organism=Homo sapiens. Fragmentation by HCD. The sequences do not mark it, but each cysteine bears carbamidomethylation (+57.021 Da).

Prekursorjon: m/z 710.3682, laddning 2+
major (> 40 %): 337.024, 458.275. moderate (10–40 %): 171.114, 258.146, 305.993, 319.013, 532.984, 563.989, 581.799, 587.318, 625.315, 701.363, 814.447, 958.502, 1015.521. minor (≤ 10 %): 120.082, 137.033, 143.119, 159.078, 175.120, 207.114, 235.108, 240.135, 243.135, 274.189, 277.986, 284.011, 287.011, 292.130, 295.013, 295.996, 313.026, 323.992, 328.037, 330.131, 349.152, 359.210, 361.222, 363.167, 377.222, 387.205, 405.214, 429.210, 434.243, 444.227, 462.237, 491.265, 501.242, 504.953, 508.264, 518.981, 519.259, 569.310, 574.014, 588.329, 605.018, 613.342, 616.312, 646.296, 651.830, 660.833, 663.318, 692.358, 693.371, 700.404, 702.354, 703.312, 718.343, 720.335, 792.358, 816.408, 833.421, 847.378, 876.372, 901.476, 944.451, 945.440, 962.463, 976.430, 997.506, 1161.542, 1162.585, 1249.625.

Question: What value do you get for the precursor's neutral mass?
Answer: 1418.722 Da, the result of (m/z minus 1.00728) times 2.

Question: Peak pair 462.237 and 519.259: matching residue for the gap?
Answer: Observed 57.022, residue mass 57.021, matched to glycine (G).

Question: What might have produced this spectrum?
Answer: VASFGGSNIEPSVR (confident)

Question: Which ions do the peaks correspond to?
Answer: 458.28 -> y4 | 1015.52 -> y10 | 587.32 -> y5 | 625.32 -> y12^2 | 701.36 -> parent-18^2 | 958.50 -> y9 | 171.11 -> b2 | 258.15 -> b3 | 581.80 -> y11^2 | 814.45 -> y7 | 700.40 -> y6 | 387.21 -> b4-18 | 962.46 -> b10 | 1249.63 -> y12 | 901.48 -> y8 | 207.11 -> int. SF-28 | 175.12 -> y1 | 833.42 -> b9 | 1162.59 -> y11 | 240.14 -> b3-18 | 143.12 -> a2 | 377.22 -> a4 | 660.83 -> y13^2 | 616.31 -> y12-18^2 | 120.08 -> imm(F) | 462.24 -> b5 | 235.11 -> int. SF | 945.44 -> b10-17 | 444.23 -> b5-18 | 508.26 -> y10^2 | 405.21 -> b4 | 944.45 -> b10-18 | 361.22 -> y3 | 720.34 -> b8 | 274.19 -> y2 | 434.24 -> a5 | 651.83 -> y13-18^2 | 363.17 -> int. ASFG | 292.13 -> int. SFG | 703.31 -> b8-17 | 159.08 -> int. AS | 243.14 -> int. IE | 997.51 -> y10-18 | 491.27 -> a6 | 569.31 -> y5-18 | 349.15 -> int. SFGG | 519.26 -> b6

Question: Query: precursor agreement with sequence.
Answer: The calculated value is m/z 710.3650, and the resulting error is +4.5 ppm.